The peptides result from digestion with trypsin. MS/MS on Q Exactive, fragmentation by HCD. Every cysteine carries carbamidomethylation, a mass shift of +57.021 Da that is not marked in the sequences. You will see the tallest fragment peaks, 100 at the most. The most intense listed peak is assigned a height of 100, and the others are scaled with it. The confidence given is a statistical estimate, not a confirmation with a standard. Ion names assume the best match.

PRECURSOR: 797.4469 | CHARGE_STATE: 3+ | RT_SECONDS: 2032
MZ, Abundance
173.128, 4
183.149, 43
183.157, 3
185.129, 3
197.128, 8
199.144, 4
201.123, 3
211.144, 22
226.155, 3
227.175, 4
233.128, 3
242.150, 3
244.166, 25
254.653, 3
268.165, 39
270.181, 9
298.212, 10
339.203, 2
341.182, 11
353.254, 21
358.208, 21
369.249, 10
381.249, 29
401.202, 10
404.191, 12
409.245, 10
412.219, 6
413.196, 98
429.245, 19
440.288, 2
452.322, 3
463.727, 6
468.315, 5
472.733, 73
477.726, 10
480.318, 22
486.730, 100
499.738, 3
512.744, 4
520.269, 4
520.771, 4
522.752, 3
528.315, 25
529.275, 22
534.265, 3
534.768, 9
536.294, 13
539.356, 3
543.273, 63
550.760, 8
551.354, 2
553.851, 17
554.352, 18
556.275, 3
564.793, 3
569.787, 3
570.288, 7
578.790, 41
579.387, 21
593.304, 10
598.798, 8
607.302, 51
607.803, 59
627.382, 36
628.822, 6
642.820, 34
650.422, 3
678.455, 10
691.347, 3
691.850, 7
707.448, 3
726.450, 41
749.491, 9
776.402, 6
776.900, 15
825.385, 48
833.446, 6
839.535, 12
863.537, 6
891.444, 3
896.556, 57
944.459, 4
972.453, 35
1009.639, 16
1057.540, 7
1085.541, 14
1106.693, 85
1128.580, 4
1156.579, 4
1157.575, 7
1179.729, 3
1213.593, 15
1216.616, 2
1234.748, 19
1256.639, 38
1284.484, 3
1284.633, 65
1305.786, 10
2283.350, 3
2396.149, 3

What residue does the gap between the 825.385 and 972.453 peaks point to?
The spacing of 147.068 matches phenylalanine (F), whose residue mass is 147.068.

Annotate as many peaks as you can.
b8^2 at 486.73 | b7^2 at 413.20 | y11 at 1106.69 | b12 at 1284.63 | b9^2 at 543.27 | b11^2 M+1 at 607.80 | y9 at 896.56 | b11^2 at 607.30 | b7 at 825.39 | PL-CO internal at 183.15 | b10^2 at 578.79 | y7 at 726.45 | PLG internal at 268.17 | a12 at 1256.64 | y6 at 627.38 | b8 at 972.45 | b12^2 at 642.82 | PLGI internal at 381.25 | y5 at 528.32 | y2 at 244.17 | PLGIV internal at 480.32 | PL internal at 211.14 | y3 at 358.21 | PLGIVV internal at 579.39 | y13 at 1234.75 | y4 at 429.25 | y11^2 M+1 at 554.35 | y11^2 at 553.85 | y10 at 1009.64 | b11 at 1213.59 | b9 at 1085.54 | b4 at 536.29 | b7-H2O^2 at 404.19 | y8 at 839.54 | y3-NH3 at 341.18 | GIVV internal at 369.25 | b8-H2O^2 at 477.73 | VVV internal at 298.21 | y14 at 1305.79 | GIV internal at 270.18 | a9 at 1057.54 | y4-NH3 at 412.22 | b15^2 at 776.40 | a8 at 944.46 | b10 at 1156.58 | VV internal at 199.14 | a10 at 1128.58 | LA internal at 185.13 | y2-H2O at 226.16 | b10-H2O^2 at 569.79 | b13^2 at 691.35 | LAG internal at 242.15 | b9-H2O^2 at 534.27 | GAPL internal at 339.20

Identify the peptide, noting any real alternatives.
#1 IREHSSDFLAGAPLGIVVVANPK - 0.99